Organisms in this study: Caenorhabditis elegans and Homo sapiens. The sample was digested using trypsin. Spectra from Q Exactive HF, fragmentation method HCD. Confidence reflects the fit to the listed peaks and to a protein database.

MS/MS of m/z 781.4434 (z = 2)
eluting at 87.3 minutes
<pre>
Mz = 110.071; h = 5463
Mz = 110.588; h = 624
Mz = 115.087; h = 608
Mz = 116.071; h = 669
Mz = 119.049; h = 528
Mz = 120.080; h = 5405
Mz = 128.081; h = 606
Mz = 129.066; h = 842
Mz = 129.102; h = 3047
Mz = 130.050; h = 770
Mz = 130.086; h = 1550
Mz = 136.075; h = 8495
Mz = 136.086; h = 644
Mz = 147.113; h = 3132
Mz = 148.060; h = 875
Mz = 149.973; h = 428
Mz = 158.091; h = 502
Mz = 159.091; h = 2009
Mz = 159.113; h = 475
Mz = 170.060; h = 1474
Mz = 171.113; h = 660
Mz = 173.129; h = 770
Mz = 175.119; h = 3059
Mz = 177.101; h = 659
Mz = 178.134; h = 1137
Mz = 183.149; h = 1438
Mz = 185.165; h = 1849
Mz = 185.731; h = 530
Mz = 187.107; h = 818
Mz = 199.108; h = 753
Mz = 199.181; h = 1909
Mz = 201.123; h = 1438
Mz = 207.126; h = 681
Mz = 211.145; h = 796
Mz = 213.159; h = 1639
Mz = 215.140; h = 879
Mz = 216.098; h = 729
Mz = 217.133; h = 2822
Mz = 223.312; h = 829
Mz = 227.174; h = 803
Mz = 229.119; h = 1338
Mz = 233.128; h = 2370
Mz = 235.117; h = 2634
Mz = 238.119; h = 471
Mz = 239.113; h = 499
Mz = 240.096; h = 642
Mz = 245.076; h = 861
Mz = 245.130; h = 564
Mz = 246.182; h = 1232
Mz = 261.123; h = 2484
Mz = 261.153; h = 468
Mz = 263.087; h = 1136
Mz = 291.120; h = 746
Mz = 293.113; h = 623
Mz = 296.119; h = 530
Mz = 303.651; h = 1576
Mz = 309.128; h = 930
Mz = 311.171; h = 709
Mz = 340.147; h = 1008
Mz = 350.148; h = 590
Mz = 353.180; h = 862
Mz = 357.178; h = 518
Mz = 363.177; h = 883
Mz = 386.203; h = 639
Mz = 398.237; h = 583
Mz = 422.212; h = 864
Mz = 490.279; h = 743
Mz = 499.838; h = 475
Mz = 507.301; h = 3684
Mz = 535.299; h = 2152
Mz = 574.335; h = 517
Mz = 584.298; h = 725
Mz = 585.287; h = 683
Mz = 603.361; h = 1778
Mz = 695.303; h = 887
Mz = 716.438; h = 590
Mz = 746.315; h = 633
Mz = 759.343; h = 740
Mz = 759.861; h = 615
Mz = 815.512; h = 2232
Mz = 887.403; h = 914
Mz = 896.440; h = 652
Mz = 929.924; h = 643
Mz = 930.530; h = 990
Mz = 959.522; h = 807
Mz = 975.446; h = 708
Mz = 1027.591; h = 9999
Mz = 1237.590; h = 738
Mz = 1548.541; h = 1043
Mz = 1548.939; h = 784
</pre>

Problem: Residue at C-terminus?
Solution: R, that is, arginine.

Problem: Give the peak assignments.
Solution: y1 = 175.119 | y5 = 603.361 | y6 = 716.438 | y7 = 815.512 | y8 = 930.530 | y9 = 1027.591 | b2 = 227.174 | b4 = 398.237 | b5 = 535.299 | b9 = 959.522 | y1-17 = 158.091 | a2 = 199.181 | a5 = 507.301 | GNH internal = 309.128 | IGNH internal = 422.212 | imm(H) = 110.071 | imm(F) = 120.080

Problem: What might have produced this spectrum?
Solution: LIGNHPDVLPFALR, probability 0.99